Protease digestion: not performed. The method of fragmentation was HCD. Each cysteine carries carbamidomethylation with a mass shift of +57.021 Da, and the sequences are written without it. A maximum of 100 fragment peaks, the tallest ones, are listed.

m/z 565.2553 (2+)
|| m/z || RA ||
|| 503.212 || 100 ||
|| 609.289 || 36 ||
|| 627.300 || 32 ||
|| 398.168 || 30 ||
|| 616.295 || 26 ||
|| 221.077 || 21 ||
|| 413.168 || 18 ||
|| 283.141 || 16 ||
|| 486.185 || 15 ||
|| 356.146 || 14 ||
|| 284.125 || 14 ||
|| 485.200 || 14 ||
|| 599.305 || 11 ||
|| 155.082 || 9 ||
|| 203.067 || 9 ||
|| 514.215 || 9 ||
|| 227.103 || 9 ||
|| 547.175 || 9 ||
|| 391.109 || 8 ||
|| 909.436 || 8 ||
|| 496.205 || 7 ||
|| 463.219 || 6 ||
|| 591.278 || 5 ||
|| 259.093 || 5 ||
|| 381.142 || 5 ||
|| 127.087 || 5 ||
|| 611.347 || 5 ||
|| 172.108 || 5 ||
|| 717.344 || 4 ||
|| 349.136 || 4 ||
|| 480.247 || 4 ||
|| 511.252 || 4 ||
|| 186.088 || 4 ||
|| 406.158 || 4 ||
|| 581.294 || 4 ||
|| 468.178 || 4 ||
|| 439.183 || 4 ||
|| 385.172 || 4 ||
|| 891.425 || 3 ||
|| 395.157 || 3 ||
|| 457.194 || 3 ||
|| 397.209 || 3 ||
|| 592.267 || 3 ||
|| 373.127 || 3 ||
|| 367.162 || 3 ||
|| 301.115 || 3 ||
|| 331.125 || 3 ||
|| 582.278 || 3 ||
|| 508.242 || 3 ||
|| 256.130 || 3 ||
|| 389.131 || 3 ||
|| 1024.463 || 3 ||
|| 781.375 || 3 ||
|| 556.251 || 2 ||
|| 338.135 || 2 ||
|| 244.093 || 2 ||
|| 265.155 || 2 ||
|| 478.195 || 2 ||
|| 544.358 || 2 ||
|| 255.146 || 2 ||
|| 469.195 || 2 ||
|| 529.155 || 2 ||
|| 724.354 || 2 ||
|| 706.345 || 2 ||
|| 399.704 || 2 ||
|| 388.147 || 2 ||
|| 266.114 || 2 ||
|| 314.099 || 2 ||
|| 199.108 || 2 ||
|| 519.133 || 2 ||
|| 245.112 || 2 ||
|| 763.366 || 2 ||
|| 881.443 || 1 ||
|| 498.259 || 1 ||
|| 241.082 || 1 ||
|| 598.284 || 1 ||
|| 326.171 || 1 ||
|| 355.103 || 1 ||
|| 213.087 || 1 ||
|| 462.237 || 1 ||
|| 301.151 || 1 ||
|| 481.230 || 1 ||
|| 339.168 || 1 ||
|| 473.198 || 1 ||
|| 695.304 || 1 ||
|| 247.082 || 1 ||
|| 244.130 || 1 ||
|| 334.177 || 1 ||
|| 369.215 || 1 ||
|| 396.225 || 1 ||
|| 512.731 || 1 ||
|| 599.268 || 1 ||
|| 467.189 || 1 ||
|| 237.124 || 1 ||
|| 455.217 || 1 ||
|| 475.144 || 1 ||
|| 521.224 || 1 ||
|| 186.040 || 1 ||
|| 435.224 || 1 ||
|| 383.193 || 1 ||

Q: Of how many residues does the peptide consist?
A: 11 residues long.

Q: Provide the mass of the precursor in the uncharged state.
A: A neutral mass of 1128.496 Da follows from (m/z − 1.00728) × 2.

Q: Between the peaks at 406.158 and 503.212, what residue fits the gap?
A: They sit 97.054 apart, and that matches proline (P) (residue mass 97.053).

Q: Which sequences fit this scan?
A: GPEETLPGQDS
Confidence: 99%
Other contenders: none found

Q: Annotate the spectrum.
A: 127.087 is a2, 155.082 is b2, 186.088 is GQ internal, 199.108 is PE-CO internal, 203.067 is y2-H2O, 221.077 is y2, 227.103 is PE internal, 241.082 is EE-H2O internal, 244.093 is QD internal, 256.130 is a3, 259.093 is EE internal, 266.114 is b3-H2O, 283.141 is PGQ internal, 284.125 is b3, 301.115 is GQD internal, 331.125 is y3-H2O, 338.135 is PEE-H2O internal, 349.136 is y3, 356.146 is PEE internal, 369.215 is TLPG internal, 385.172 is a4, 388.147 is y4-H2O, 389.131 is y4-NH3, 395.157 is b4-H2O, 396.225 is LPGQ internal, 398.168 is PGQD internal, 406.158 is y4, 413.168 is b4, 457.194 is PEET internal, 485.200 is y5-H2O, 486.185 is y5-NH3, 496.205 is b5-H2O, 503.212 is y5, 514.215 is b5, 556.251 is parent-H2O++, 598.284 is y6-H2O, 599.268 is y6-NH3, 599.305 is a6, 609.289 is b6-H2O, 616.295 is y6, 627.300 is b6, 706.345 is b7-H2O, 717.344 is y7, 724.354 is b7, 763.366 is b8-H2O, 781.375 is b8, 881.443 is a9, 891.425 is b9-H2O, 909.436 is b9, 1024.463 is b10

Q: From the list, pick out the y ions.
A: y2, y3, y4, y5, y6 and y7.